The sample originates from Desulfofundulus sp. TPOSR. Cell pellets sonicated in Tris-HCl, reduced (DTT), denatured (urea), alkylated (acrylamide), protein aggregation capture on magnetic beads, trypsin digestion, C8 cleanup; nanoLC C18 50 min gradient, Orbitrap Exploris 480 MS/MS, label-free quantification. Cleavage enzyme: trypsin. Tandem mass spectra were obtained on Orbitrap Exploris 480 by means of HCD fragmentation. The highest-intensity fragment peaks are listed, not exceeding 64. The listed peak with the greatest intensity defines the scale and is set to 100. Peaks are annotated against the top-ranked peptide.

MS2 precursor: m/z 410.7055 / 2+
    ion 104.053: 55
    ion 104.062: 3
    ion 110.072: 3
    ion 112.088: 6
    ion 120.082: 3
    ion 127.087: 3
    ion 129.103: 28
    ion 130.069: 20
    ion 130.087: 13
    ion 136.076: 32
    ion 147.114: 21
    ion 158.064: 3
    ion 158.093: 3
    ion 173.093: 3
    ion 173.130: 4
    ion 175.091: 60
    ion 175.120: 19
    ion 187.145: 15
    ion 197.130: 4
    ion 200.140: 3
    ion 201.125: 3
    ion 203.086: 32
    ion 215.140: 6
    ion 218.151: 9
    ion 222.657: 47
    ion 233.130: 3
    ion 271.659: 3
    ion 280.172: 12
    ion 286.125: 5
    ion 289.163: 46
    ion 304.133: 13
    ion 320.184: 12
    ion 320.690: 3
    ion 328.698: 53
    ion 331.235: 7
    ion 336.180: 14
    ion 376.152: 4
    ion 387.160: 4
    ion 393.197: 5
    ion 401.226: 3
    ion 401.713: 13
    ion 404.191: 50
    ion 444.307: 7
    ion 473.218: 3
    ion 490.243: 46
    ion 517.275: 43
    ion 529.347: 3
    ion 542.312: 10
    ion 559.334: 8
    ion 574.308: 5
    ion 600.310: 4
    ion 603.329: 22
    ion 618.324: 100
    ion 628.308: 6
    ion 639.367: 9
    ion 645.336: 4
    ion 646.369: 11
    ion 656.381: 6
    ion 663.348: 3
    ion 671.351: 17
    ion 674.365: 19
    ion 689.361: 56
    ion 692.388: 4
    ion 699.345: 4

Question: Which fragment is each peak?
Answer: 104.053 is imm M | 112.088 is imm R-NH3 | 158.093 is y1-NH3 | 173.093 is int(AT) | 175.091 is a2 | 175.120 is y1 | 187.145 is int(TL-CO) | 197.130 is int(TL-H2O) | 203.086 is b2 | 215.140 is int(TL) | 286.125 is b3-H2O | 289.163 is y3 | 304.133 is b3 | 336.180 is y7-H2O++ | 387.160 is y4-NH3 | 404.191 is y4 | 517.275 is y5 | 600.310 is y6-H2O | 618.324 is y6 | 671.351 is y7-H2O | 689.361 is y7

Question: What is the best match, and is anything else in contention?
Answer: MATLDGGR 99%

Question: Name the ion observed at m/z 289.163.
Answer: The ion at m/z 289.163 is y3, corresponding to the last 3 residues (GGR), charge 1+.

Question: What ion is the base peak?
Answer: m/z 618.324 is y6: the last 6 residues (TLDGGR), charge 1+.